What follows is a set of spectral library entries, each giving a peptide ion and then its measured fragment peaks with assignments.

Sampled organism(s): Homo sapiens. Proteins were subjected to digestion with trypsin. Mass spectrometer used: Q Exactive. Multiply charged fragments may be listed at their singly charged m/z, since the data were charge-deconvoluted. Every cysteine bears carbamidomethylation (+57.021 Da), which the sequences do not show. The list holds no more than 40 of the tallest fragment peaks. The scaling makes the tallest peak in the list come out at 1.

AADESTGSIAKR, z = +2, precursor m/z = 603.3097
```text
mass=1208.673, height=1.000
mass=819.468, height=0.465 <y8>
mass=631.388, height=0.431 <y6>
mass=732.434, height=0.425 <y7>
mass=1063.538, height=0.312 <y10>
mass=799.430, height=0.248
mass=1189.663, height=0.215
mass=583.337, height=0.204
mass=948.507, height=0.163 <y9>
mass=567.791, height=0.128 <y11++>
mass=387.151, height=0.097 <b4>
mass=1170.590, height=0.096
mass=1092.569, height=0.093
mass=574.367, height=0.089 <y5>
mass=487.335, height=0.084 <y4>
mass=1187.602, height=0.081
mass=930.499, height=0.077 <y9-H2O>
mass=258.105, height=0.074 <b3>
mass=1161.639, height=0.071
mass=1068.619, height=0.070
mass=1145.633, height=0.058
mass=1027.509, height=0.056
mass=1045.530, height=0.051 <y10-H2O>
mass=374.247, height=0.050 <y3>
mass=815.442, height=0.048
mass=783.432, height=0.045
mass=740.407, height=0.041
mass=316.115, height=0.036 <int(ADE)>
mass=1176.651, height=0.036
mass=714.424, height=0.035 <y7-H2O>
mass=1108.603, height=0.034
mass=692.405, height=0.033
mass=567.326, height=0.031
mass=1116.562, height=0.030 <y11-H2O>
mass=781.423, height=0.029
mass=913.469, height=0.029
mass=1190.565, height=0.028
mass=423.197, height=0.028
mass=810.424, height=0.028
mass=715.411, height=0.027 <y7-NH3>
```
Reliability: confident, 99%